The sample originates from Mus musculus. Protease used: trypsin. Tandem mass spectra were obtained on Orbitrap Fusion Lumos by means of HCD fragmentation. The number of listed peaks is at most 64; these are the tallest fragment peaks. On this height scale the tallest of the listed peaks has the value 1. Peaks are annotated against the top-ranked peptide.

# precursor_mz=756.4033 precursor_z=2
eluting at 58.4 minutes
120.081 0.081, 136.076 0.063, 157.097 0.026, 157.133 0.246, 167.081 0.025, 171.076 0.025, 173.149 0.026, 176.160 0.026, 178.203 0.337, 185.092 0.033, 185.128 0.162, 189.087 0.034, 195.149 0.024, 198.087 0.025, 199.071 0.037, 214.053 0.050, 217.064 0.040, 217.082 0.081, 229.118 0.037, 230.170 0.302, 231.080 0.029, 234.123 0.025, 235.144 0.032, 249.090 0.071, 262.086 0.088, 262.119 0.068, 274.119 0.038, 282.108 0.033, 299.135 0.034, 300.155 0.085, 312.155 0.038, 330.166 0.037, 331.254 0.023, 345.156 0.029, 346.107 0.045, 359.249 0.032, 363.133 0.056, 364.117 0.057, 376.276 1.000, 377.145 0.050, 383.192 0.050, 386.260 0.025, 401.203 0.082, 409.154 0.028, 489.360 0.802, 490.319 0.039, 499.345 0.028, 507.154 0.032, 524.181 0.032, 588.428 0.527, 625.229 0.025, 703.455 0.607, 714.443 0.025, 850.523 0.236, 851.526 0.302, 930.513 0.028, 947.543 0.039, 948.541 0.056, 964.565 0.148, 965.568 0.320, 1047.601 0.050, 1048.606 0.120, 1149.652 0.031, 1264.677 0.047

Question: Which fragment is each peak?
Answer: 376.276 is y1 +K(+229.16); 489.360 is y2 +I; 588.428 is y3 +V; 703.455 is y4 +D; 850.523 is y5 +F; 964.565 is y6 +N; 185.128 is b2 +AL; 300.155 is b3 +D; 401.203 is b4 +T; 359.249 is y1-NH3; 947.543 is y6-NH3; 1047.601 is y7-CH4SO; 383.192 is b4-H2O; 157.133 is a2; 189.087 is int DT-CO; 199.071 is int DT-H2O; 217.082 is int DT; 229.118 is int LD; 231.080 is int TM(+15.99)-H2O; 234.123 is int NF-CO; 249.090 is int TM(+15.99); 262.086 is int M(+15.99)N; 262.119 is int NF; 312.155 is int LDT-H2O; 330.166 is int LDT; 346.107 is int DTM(+15.99)-H2O; 363.133 is int TM(+15.99)N; 364.117 is int DTM(+15.99); 377.145 is int NFD; 409.154 is int M(+15.99)NF; 524.181 is int M(+15.99)NFD; 120.081 is immonium F; 230.170 is intact tag

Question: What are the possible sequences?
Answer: ALDTM(+15.99)NFDVIK(+229.16), very high, 99%

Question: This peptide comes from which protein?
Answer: Polyadenylate-binding protein 1 (Pabpc1, P29341), residues 68 to 78; it is shared, with other genes numbering 3.

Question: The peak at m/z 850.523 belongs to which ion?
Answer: m/z 850.523 corresponds to y5, i.e. the last 5 residues (FDVIK), charge 1+.

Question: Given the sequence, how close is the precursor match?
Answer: theoretical_mz=756.4025; error=+1.1 ppm.